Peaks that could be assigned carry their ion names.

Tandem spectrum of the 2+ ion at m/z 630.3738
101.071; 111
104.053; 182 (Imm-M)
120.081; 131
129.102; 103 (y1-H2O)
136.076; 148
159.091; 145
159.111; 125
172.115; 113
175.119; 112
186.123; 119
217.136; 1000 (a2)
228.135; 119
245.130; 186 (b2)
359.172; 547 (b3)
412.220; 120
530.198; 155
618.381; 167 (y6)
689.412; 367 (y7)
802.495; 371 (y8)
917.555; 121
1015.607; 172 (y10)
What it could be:
1. MLNVIATGLSLK | fairly confident, 90%
Modified residues: none
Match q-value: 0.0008
Observed mass: 1258.733 Da
Stretches of unproven order: M1-L2, T7-K12

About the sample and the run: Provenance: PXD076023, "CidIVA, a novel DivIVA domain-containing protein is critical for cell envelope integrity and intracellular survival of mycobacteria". FLAG immunoprecipitation from cell lysates; reduction with TCEP, alkylation with iodoacetamide, trypsin digestion 16 h at 37 °C, C18 cleanup; LC-MS/MS on Orbitrap, Proteome Discoverer results. Protease used: trypsin. Fragmentation: HCD; instrument: orbitrap.